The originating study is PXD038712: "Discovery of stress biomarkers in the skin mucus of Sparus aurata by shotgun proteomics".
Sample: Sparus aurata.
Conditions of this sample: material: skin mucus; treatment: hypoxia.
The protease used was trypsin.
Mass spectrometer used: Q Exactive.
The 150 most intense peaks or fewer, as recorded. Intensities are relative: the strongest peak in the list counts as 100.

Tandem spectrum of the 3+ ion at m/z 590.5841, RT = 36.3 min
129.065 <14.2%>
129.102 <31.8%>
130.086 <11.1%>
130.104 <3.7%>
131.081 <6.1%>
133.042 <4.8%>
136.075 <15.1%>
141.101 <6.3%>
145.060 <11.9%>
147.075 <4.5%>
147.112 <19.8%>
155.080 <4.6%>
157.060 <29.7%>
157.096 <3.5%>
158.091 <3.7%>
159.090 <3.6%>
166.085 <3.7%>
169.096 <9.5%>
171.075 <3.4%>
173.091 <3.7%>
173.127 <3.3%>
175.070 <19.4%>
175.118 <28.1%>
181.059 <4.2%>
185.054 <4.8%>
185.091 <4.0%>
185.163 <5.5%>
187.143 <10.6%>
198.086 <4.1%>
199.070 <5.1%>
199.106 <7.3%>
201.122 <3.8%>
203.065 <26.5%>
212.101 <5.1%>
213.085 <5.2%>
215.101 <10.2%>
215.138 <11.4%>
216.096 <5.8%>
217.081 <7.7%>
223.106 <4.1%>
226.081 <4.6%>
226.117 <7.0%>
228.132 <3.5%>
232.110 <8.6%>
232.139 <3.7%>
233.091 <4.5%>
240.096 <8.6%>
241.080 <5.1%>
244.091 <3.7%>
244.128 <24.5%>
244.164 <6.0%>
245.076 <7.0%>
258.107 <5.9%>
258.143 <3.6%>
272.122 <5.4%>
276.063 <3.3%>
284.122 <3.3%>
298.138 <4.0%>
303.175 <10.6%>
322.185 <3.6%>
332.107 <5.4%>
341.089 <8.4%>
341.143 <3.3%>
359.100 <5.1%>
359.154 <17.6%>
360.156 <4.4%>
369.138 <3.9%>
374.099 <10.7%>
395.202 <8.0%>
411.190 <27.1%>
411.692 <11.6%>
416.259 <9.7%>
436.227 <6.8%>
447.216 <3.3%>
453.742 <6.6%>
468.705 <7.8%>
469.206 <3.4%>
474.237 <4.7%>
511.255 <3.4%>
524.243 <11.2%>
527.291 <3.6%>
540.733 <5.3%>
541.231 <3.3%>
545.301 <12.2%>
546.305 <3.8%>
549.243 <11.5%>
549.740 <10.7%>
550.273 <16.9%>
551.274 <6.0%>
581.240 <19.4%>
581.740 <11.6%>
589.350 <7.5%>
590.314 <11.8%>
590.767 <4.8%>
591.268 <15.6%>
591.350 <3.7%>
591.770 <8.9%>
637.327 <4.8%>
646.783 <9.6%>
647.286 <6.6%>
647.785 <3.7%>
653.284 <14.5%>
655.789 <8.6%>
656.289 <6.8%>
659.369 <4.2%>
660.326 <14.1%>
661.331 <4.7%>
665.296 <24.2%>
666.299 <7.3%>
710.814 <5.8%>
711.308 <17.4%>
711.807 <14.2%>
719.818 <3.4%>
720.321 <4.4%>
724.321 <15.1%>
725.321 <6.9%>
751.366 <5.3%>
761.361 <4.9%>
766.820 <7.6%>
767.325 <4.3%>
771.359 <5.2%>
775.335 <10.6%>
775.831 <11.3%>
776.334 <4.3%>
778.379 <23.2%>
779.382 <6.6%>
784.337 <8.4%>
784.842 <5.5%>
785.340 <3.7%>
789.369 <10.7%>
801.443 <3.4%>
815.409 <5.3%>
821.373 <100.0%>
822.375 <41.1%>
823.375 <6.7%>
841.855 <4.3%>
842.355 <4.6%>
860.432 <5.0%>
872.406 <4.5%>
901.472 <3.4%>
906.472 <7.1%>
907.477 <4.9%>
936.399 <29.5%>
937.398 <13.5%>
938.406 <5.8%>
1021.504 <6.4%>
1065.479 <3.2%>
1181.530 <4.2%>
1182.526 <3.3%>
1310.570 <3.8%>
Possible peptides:
  SDEQEC[Carbamidomethyl]DKLDNNFR	almost certain
Mods: carbamidomethylation on C6 | Formula: C70H108N22O30S | Theoretical neutral mass: 1768.7322 Da | Mass error: -1.0 ppm | Intensity explained: 26% | Bond coverage: 13 of 13 | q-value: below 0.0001 | Source protein: Serine peptidase inhibitor, Kunitz type 1 a (spint1a, A0A671XD07) | Organism: Sparus aurata | Neutral mass: 1768.730 Da
Interpreted peaks: {"133.042": "immonium C(cam)", "158.091": "y(1)-NH3", "175.070": "a(2)", "175.118": "y(1)", "185.054": "b(2)-H2O", "203.065": "b(2)", "322.185": "y(2)", "332.107": "b(3)", "436.227": "y(3)", "453.742": "y(7)²⁺", "511.255": "y(8)²⁺", "550.273": "y(4)", "551.274": "y(4) 13C", "646.783": "y(10)-H2O²⁺", "647.286": "y(10)-H2O²⁺ 13C", "647.785": "y(10)-H2O²⁺ 13C2", "655.789": "y(10)²⁺", "665.296": "y(5)", "666.299": "y(5) 13C", "710.814": "y(11)-H2O²⁺", "711.308": "y(11)-NH3²⁺", "711.807": "y(11)-NH3²⁺ 13C", "719.818": "y(11)²⁺", "720.321": "y(11)²⁺ 13C", "775.335": "y(12)-H2O²⁺", "775.831": "y(12)-NH3²⁺", "776.334": "y(12)-NH3²⁺ 13C", "778.379": "y(6)", "779.382": "y(6) 13C", "784.337": "y(12)²⁺", "784.842": "y(12)²⁺ 13C", "785.340": "y(12)²⁺ 13C2", "841.855": "y(13)²⁺", "842.355": "y(13)²⁺ 13C", "906.472": "y(7)", "907.477": "y(7) 13C", "1021.504": "y(8)", "1181.530": "y(9)", "1182.526": "y(9) 13C", "1310.570": "y(10)"}
Likely interfering peptide: SGVDPAEEYGR [z=2] - b(2) 145.060, y(2) 232.139, b(3) 244.128, b(4) 359.154, y(3) 395.202, y(4) 524.243, y(5) 653.284, b(7) 656.289, y(6) 724.321, y(7) 821.373, y(8) 936.399